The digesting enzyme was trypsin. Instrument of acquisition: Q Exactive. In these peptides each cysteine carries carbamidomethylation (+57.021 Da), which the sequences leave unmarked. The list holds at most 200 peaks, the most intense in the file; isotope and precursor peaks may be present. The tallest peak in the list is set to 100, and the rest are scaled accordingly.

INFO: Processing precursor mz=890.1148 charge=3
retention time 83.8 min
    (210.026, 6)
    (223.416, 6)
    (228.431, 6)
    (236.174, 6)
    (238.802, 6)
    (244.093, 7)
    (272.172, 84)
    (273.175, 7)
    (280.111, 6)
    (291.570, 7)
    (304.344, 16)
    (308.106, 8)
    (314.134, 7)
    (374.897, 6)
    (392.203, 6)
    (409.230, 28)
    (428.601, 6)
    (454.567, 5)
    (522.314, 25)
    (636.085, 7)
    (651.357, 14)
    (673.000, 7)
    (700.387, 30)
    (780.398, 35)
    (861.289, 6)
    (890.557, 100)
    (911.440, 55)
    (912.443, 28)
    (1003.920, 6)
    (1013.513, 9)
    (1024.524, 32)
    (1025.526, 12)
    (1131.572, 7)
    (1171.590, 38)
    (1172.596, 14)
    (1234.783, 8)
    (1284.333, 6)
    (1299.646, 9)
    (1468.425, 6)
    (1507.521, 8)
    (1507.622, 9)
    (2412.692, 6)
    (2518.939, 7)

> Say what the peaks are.
244.09: int. NE, 272.17: y2, 273.18: y2 isotope, 314.13: int. SEP, 392.20: y3-NH3, 409.23: y3, 522.31: y4, 651.36: y5, 700.39: b6, 780.40: y6, 911.44: y7, 912.44: y7 isotope, 1013.51: b9, 1024.52: y8, 1025.53: y8 isotope, 1171.59: y9, 1172.60: y9 isotope, 1299.65: y10

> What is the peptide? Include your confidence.
KIEISEPSELNEQFLMEELHPR (near certain)